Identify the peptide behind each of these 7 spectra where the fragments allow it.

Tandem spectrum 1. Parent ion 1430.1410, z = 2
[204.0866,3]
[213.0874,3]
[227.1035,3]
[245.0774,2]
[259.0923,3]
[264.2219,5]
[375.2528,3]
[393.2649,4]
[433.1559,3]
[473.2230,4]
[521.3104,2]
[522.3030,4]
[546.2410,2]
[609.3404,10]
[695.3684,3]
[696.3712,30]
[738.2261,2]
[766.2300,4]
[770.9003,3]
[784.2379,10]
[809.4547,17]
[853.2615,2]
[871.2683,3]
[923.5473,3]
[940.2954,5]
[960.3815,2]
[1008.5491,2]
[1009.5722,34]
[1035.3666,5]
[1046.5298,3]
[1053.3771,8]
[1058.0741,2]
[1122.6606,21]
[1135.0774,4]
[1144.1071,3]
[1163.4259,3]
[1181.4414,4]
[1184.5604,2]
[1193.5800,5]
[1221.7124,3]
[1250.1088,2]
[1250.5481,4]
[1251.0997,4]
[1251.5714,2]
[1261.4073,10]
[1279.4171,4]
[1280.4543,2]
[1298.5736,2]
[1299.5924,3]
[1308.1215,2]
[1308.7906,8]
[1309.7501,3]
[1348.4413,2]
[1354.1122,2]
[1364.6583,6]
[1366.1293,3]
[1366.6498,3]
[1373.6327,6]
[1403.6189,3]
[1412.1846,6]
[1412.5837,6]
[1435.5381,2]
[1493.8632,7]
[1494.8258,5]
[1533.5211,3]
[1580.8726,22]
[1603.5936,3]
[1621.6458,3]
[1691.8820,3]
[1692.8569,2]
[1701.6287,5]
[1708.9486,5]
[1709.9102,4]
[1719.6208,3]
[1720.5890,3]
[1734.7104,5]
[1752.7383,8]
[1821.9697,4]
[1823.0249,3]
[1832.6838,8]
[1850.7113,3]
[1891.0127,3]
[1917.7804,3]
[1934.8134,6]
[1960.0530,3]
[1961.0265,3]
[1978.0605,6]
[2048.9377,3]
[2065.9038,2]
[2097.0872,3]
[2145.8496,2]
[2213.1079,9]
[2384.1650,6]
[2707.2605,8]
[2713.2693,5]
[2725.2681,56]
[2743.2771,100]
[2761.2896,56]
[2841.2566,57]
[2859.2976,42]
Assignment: EDDDGDHSS[Phospho]LQSGQSVISLLSSEELK[Label:2H(4)]
Certainty: highly likely
Next best: none
Fragment annotation: b2 at 245.0774, y2 at 264.2219, y3-H2O at 375.2528, y3 at 393.2649, int(SSEE) at 433.1559, y4 at 522.3030, y5 at 609.3404, y6 at 696.3712, b7-H2O at 766.2300, b7 at 784.2379, y7 at 809.4547, b8-H2O at 853.2615, b8 at 871.2683, b9-H3PO4 at 940.2954, b18-H2O^2 at 960.3815, y9 at 1009.5722, b10-H3PO4 at 1053.3771, y20-H3PO4^2 at 1058.0741, y10 at 1122.6606, y22-H3PO4^2 at 1144.1071, b11-H3PO4 at 1181.4414, y22-NH3^2 at 1184.5604, y11 at 1221.7124, b11-H2O at 1261.4073, b11 at 1279.4171, y24-NH3^2 at 1299.5924, y24^2 at 1308.1215, b12-H2O at 1348.4413, b14-H2O at 1533.5211, y15 at 1580.8726, y16-NH3 at 1691.8820, y16 at 1708.9486, b16-H2O at 1719.6208, b16-NH3 at 1720.5890, b17-H3PO4 at 1752.7383, b17-H2O at 1832.6838, b17 at 1850.7113, y18-H3PO4 at 1891.0127, y19-H3PO4 at 1978.0605, y20 at 2213.1079

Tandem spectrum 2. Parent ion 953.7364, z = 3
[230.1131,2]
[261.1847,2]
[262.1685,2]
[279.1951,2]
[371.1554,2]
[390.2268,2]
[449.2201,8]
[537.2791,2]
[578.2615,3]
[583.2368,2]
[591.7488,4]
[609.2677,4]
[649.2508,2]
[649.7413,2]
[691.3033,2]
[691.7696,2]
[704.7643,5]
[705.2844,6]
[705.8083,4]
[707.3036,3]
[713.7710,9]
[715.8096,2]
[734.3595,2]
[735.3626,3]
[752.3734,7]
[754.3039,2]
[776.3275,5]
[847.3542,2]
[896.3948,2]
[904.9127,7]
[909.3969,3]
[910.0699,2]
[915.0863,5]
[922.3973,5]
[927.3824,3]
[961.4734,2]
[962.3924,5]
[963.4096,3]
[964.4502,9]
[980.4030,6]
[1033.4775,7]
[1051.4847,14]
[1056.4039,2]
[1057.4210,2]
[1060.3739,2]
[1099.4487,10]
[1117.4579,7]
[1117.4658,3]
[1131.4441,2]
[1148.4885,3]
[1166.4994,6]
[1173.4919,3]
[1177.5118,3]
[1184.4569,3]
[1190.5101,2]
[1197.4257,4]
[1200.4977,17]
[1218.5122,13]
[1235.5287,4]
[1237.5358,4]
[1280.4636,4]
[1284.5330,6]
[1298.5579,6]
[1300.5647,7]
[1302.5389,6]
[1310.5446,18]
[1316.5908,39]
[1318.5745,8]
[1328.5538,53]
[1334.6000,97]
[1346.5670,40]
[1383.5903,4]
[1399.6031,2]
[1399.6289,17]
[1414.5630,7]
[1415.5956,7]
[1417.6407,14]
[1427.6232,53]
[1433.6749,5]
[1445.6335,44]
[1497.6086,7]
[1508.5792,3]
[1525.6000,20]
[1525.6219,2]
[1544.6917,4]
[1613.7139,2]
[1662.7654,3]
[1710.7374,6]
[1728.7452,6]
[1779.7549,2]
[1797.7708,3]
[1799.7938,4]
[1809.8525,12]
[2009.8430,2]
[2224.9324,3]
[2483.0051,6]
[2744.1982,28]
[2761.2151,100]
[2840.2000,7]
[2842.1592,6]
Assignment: R[Label:13C(6)]GGGDEES[Phospho]GEHTQVPADSPDSQEEQK[Label:2H(4)]
Certainty: almost certain
Next best: none
Fragment annotation: int(TQ) at 230.1131, y2-H2O at 261.1847, y2-NH3 at 262.1685, y2 at 279.1951, int(PADS) at 371.1554, y3-H2O at 390.2268, b5 at 449.2201, y4 at 537.2791, b6 at 578.2615, int(PADSPD) at 583.2368, b12^2 at 649.7413, b13-H2O^2 at 704.7643, b7 at 707.3036, b13^2 at 713.7710, y6-H2O at 734.3595, y6 at 752.3734, b14-H2O^2 at 754.3039, b8-H3PO4 at 776.3275, b16^2 at 847.3542, b10-H3PO4 at 962.3924, y8 at 964.4502, y9-H2O at 1033.4775, y9 at 1051.4847, b10 at 1060.3739, b11-H3PO4 at 1099.4487, y10-H2O at 1148.4885, y10 at 1166.4994, b23-H3PO4^2 at 1177.5118, b11 at 1197.4257, b12-H3PO4 at 1200.4977, y11 at 1237.5358, b12-H2O at 1280.4636, y12-H2O at 1316.5908, b13-H3PO4 at 1328.5538, y12 at 1334.6000, b14-H3PO4 at 1427.6232, y13 at 1433.6749, a14 at 1497.6086, b14-NH3 at 1508.5792, b14 at 1525.6000, y14-NH3 at 1544.6917, y15 at 1662.7654, b17-H3PO4 at 1710.7374, b18-H3PO4 at 1797.7708, b20-H3PO4 at 2009.8430, b22-H3PO4 at 2224.9324, b24-H3PO4 at 2483.0051

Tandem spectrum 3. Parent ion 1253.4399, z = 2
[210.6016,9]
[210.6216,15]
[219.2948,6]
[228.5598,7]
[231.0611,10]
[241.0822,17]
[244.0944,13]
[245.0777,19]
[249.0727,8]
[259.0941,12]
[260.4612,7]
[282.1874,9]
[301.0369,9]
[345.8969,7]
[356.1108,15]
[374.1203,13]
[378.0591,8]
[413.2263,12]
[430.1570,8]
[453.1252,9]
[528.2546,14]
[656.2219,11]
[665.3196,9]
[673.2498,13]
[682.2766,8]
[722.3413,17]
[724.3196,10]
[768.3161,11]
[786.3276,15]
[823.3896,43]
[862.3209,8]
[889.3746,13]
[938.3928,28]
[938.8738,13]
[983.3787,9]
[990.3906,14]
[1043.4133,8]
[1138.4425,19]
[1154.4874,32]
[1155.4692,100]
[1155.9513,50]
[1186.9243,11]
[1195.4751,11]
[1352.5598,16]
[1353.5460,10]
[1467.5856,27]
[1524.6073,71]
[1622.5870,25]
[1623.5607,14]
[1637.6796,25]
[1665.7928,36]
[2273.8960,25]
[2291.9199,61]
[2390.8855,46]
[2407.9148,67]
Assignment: NESS[Phospho]DSALGDS[Phospho]ESEDTGHDMTR[Label:13C(6)]
Certainty: less likely
Next best: NES[Phospho]SDSALGDS[Phospho]ESEDTGHDMTR[Label:13C(6)] - less likely; NESSDS[Phospho]ALGDS[Phospho]ESEDTGHDMTR[Label:13C(6)] - less likely
These differ only in where the modification sits.
Fragment annotation, taking the likeliest candidate: b2 at 244.0944, y2 at 282.1874, y3 at 413.2263, y4 at 528.2546, y5 at 665.3196, b7-H3PO4 at 673.2498, y6 at 722.3413, b8-H3PO4 at 786.3276, y7 at 823.3896, y8 at 938.3928, y10 at 1154.4874, y12-H3PO4 at 1352.5598, y13-H3PO4 at 1467.5856, y14-H3PO4 at 1524.6073, y14 at 1622.5870, y15-H3PO4 at 1637.6796

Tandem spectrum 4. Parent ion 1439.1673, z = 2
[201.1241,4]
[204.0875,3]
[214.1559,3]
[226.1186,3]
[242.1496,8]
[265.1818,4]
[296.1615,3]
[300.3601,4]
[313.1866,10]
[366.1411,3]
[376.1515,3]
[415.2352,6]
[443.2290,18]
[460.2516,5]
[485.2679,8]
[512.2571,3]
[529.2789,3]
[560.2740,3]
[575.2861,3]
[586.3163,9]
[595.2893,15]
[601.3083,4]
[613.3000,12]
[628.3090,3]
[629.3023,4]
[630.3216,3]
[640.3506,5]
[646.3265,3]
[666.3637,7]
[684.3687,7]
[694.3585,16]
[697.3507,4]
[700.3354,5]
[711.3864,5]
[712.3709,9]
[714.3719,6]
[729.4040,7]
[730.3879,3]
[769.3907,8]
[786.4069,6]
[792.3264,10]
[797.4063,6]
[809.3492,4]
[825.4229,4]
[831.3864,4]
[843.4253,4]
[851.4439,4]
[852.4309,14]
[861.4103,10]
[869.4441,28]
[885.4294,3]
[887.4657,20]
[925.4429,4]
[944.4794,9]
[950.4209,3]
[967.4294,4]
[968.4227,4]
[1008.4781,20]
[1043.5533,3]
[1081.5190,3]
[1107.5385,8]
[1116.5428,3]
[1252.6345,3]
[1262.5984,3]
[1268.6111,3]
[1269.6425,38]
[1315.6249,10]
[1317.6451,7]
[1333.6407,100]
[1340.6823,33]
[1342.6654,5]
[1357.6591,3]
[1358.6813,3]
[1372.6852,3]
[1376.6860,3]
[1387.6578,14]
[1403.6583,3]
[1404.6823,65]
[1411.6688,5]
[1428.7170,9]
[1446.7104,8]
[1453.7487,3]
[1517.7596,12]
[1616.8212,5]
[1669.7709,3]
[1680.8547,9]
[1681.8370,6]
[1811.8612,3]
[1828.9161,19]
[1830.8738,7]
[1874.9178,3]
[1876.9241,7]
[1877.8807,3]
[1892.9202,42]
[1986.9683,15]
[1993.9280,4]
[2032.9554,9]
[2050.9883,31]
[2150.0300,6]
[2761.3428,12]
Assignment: QLAFS[Phospho]TVGTPDYIAPEVFM[Oxidation]QTGYNK[Label:2H(4)]
Certainty: about even
Next best: QLAFST[Phospho]VGTPDYIAPEVFM[Oxidation]QTGYNK[Label:2H(4)] - about even
These differ only in where the modification sits.
Fragment annotation, taking the likeliest candidate: int(TV) at 201.1241, a2 at 214.1559, b2 at 242.1496, y2 at 265.1818, b3-NH3 at 296.1615, b3 at 313.1866, int(PDY) at 376.1515, b4-NH3 at 443.2290, b4 at 460.2516, y4 at 485.2679, b5-H3PO4 at 529.2789, int(PDYIA) at 560.2740, y5 at 586.3163, b6-H3PO4 at 630.3216, y6-NH3 at 697.3507, y6 at 714.3719, b7-H3PO4 at 729.4040, b8-H3PO4 at 786.4069, y7-CH4SO at 797.4063, b7-H2O at 809.3492, y7 at 861.4103, b9-H3PO4 at 887.4657, y8-CH4SO at 944.4794, b9-H2O at 967.4294, b9-NH3 at 968.4227, y8 at 1008.4781, y9-CH4SO at 1043.5533, y9 at 1107.5385, b12-H3PO4 at 1262.5984, y11-CH4SO at 1269.6425, y11-H2O at 1315.6249, y11 at 1333.6407, y12-CH4SO at 1340.6823, y12-NH3 at 1387.6578, y12 at 1404.6823, b14-H3PO4 at 1446.7104, y13 at 1517.7596, y14-CH4SO at 1616.8212, y14 at 1680.8547, y16-CH4SO at 1828.9161, y16-H2O at 1874.9178, y16 at 1892.9202, y18-CH4SO at 1986.9683, y17 at 1993.9280, y18-H2O at 2032.9554, y18 at 2050.9883, y19 at 2150.0300

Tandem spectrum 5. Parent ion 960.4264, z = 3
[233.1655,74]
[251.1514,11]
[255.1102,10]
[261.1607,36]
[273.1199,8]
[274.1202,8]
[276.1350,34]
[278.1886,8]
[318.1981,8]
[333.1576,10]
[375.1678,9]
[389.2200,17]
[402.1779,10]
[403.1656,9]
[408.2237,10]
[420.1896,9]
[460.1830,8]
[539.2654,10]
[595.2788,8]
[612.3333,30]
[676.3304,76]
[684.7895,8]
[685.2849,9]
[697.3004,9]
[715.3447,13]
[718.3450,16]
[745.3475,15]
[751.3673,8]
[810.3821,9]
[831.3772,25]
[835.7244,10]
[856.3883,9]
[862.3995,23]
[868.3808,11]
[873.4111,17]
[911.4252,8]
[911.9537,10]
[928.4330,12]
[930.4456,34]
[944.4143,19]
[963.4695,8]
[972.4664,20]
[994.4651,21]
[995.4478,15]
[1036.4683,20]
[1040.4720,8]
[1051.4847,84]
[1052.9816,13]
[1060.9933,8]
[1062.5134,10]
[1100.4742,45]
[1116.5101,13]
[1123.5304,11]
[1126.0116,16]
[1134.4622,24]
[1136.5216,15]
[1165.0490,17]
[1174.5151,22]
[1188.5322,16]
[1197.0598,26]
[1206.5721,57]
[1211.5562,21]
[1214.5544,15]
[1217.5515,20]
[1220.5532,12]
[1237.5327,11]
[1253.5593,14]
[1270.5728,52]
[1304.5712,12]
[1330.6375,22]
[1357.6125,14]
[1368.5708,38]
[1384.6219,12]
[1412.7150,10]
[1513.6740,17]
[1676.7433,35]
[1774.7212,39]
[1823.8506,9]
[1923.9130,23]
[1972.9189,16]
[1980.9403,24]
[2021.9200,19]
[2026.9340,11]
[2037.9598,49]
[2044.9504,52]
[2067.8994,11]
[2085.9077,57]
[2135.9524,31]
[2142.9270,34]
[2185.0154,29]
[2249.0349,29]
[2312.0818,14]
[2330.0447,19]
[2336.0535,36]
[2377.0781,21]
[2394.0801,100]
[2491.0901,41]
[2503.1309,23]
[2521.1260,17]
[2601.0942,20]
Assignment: IFQGSFGGPTLYENPHYQS[Phospho]PNM[Oxidation]HR[Label:13C(6)]
Certainty: highly likely
Next best: none
Fragment annotation: a2 at 233.1655, int(QGS-H2O) at 255.1102, b2 at 261.1607, int(QGS) at 273.1199, int(FQ) at 276.1350, y2 at 318.1981, int(FQG) at 333.1576, b3 at 389.2200, int(FQGS) at 420.1896, y5-CH4SO at 612.3333, y5 at 676.3304, y10^2 at 684.7895, y10^2+i at 685.2849, int(PTLYEN) at 718.3450, y6-H3PO4 at 745.3475, b16^2 at 873.4111, y14^2 at 944.4143, y16-H3PO4^2 at 994.4651, y8-H3PO4 at 1036.4683, y18-H3PO4^2 at 1051.4847, y18^2 at 1100.4742, y8 at 1134.4622, y21-H3PO4^2 at 1197.0598, y20^2 at 1217.5515, y21-NH3^2 at 1237.5327, y10-H3PO4 at 1270.5728, y10-CH4SO at 1304.5712, y10 at 1368.5708, y11-H3PO4 at 1384.6219, y12-H3PO4 at 1513.6740, y13-H3PO4 at 1676.7433, y13 at 1774.7212, y16-CH4SO at 2021.9200, y17-H3PO4 at 2044.9504, y16-H2O at 2067.8994, y16 at 2085.9077, y18-CH4SO at 2135.9524, y17 at 2142.9270, y19-H3PO4 at 2249.0349, y20-H3PO4 at 2336.0535, y21 at 2491.0901, y22-H3PO4 at 2521.1260, y22-H2O at 2601.0942

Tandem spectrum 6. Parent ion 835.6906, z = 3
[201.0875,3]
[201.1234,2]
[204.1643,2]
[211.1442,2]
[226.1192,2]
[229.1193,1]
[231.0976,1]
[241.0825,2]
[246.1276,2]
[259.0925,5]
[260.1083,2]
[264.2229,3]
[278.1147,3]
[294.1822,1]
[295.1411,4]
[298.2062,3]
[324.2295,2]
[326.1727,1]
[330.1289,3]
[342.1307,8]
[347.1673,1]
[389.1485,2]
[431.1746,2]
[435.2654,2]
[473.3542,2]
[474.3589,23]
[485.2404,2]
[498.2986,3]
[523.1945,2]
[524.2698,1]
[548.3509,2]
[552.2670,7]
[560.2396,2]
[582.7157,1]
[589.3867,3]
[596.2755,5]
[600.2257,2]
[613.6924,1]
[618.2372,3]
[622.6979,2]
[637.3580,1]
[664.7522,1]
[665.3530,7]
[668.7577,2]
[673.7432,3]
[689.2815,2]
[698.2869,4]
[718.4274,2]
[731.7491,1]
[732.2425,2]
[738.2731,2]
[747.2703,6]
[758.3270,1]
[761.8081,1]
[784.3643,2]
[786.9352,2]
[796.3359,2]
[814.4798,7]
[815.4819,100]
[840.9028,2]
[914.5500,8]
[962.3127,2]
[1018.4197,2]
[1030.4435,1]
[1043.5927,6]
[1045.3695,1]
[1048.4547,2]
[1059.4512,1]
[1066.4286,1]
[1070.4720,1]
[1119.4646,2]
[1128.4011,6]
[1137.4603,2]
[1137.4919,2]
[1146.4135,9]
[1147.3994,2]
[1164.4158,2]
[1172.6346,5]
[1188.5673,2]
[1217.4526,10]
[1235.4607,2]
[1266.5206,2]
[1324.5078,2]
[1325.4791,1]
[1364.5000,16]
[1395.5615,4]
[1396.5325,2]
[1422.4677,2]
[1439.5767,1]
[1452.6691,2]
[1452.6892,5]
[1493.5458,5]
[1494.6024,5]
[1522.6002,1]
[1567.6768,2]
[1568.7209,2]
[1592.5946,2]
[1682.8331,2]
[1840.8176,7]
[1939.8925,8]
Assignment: VSGDSS[Phospho]HT[Phospho]ETTAEEVPEDPLLK[Label:2H(4)]
Certainty: less likely
Next best: VSGDSS[Phospho]HTET[Phospho]TAEEVPEDPLLK[Label:2H(4)] - less likely; VSGDSS[Phospho]HTETT[Phospho]AEEVPEDPLLK[Label:2H(4)] - less likely; VSGDS[Phospho]S[Phospho]HTETTAEEVPEDPLLK[Label:2H(4)] - less likely
These differ only in where the modification sits.
Fragment annotation, taking the likeliest candidate: int(AE) at 201.0875, int(EV-CO) at 201.1234, int(PL) at 211.1442, b3-H2O at 226.1192, int(EV) at 229.1193, int(ET) at 231.0976, int(EE-H2O) at 241.0825, int(EE) at 259.0925, y2 at 264.2229, int(PLL) at 324.2295, int(EVP) at 326.1727, int(AEE) at 330.1289, int(PED) at 342.1307, int(TAEE) at 431.1746, y4 at 474.3589, int(PEDPL) at 552.2670, b11-H3PO4^2 at 582.7157, y5 at 589.3867, b12-H3PO4^2 at 618.2372, b11-H2O^2 at 622.6979, int(PEDPLL) at 665.3530, y6 at 718.4274, b13^2 at 731.7491, b7-H2O at 732.2425, b14-H3PO4^2 at 747.2703, y7 at 815.4819, y8 at 914.5500, y17^2 at 1030.4435, y9 at 1043.5927, b11-H3PO4 at 1164.4158, y10 at 1172.6346, b12-H3PO4 at 1235.4607, b13-H3PO4 at 1364.5000, b14-H3PO4 at 1493.5458

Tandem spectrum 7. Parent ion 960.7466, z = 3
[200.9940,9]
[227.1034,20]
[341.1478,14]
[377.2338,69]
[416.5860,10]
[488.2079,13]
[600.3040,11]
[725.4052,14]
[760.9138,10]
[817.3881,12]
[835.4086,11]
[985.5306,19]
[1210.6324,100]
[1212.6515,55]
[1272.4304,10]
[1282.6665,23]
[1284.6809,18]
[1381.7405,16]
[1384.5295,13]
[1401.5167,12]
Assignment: QITQEEDDS[Phospho]DEEVAPENFFSLPEK[Label:2H(4)]
Certainty: about even
Next best: QIT[Phospho]QEEDDSDEEVAPENFFSLPEK[Label:2H(4)] - less likely
These differ only in where the modification sits.
Fragment annotation, taking the likeliest candidate: int(PEN) at 341.1478, y3 at 377.2338, b5 at 600.3040, y8 at 985.5306, y11 at 1282.6665, y12 at 1381.7405, b12-H3PO4 at 1401.5167

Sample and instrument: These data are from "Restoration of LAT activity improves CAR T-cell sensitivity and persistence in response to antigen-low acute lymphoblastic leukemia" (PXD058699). Organism of origin: Homo sapiens. Digestion protease: trypsin. Instrument used: Q Exactive HF-X. Multiply charged fragments may be listed at their singly charged m/z, since the data were charge-deconvoluted.